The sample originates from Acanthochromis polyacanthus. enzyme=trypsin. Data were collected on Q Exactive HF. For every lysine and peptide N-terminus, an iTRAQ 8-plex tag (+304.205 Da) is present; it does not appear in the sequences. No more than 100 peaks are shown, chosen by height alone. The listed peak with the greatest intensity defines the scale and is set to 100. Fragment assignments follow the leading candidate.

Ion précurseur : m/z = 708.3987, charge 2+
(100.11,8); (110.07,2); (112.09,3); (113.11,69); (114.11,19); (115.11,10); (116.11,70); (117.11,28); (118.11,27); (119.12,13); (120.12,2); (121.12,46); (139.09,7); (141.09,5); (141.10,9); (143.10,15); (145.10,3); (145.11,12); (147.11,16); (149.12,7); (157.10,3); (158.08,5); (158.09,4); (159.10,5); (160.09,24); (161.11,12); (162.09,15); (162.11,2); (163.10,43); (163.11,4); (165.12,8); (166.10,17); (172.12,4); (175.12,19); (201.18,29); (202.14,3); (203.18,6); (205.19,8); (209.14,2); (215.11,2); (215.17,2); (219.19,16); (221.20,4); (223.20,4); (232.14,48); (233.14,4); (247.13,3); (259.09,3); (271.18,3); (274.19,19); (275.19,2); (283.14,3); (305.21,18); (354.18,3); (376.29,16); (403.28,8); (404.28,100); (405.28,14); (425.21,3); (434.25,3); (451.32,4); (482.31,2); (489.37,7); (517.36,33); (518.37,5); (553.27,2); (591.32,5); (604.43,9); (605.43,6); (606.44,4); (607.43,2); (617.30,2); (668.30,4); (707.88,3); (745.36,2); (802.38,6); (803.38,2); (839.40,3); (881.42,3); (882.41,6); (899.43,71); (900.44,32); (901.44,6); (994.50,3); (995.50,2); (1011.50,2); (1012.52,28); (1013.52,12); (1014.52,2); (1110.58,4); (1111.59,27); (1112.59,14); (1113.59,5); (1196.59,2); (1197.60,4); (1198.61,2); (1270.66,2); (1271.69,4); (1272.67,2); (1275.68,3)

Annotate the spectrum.
mz,ion
175.12,y1
232.14,y2
617.30,y6
745.36,y8
802.38,y9
899.43,y10
1012.52,y11
404.28,b1
517.36,b2
158.09,y1-NH3
215.11,y2-NH3
881.42,y10-H2O
882.41,y10-NH3
994.50,y11-H2O
376.29,a1
489.37,a2
283.14,int(PGGA)
354.18,int(PGGAA)
425.21,int(PGGAAA)
112.09,imm R-NH3
305.21,intact tag
113.11,tag reporter
114.11,tag reporter
115.11,tag reporter
116.11,tag reporter
117.11,tag reporter
118.11,tag reporter
119.12,tag reporter
120.12,tag reporter
121.12,tag reporter
233.14,y2 isotope
405.28,b1 isotope
518.37,b2 isotope
803.38,y9 isotope
900.44,y10 isotope
901.44,y10 2nd isotope
995.50,y11-H2O isotope
1013.52,y11 isotope
1014.52,y11 2nd isotope

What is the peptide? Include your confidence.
{"VIPGGAAAQDGR": 0.99}

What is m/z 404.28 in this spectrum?
The peak at m/z 404.28 is the ion b1, which here means the first residue (V), charge 1+.

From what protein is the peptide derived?
Disks large homolog 1 (A0A3Q1F9W4), residues 248 to 259; the same sequence is also encoded elsewhere (other genes: 4).

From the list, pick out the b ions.
b1 and b2.